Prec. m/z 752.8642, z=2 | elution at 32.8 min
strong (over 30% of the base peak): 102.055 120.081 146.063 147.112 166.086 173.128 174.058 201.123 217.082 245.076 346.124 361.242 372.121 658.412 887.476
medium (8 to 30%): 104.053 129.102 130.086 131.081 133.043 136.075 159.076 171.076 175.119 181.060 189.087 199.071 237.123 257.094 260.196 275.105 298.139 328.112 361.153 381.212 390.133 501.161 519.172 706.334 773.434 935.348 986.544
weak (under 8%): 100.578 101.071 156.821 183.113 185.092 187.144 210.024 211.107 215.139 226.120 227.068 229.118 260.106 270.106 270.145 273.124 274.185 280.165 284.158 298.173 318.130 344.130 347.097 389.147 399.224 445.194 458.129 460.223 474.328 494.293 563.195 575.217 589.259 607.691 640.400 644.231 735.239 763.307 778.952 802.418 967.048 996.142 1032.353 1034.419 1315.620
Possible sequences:
- (+42.01)-MTDEVNDPSLTIK: near certain
Modifications: acetylation on the N-terminus | Observed mass: 1503.714 Da | Residues the ladder does not order: P8-S9
Fragment annotation: 147.11 is y1; 260.20 is y2; 361.24 is y3; 474.33 is y4; 658.41 is y6; 773.43 is y7; 887.48 is y8; 986.54 is y9; 174.06 is b1; 275.11 is b2; 390.13 is b3; 519.17 is b4; 129.10 is y1-H2O; 130.09 is y1-NH3; 640.40 is y6-H2O; 257.09 is b2-H2O; 372.12 is b3-H2O; 501.16 is b4-H2O; 146.06 is a1; 280.17 is internal-PSL-H2O; 298.17 is internal-PSL; 328.11 is internal-TDE-H2O; 346.12 is internal-TDE; 399.22 is internal-PSLT; 445.19 is internal-TDEV; 102.06 is imm. E; 104.05 is imm. M

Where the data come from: The sample originates from Homo sapiens. Experimental condition: run type: fraction series; material: post-mortem brain tissue; clinical group: dementia; fraction: ERLIC fraction 16. Tandem mass spectra were obtained by HCD.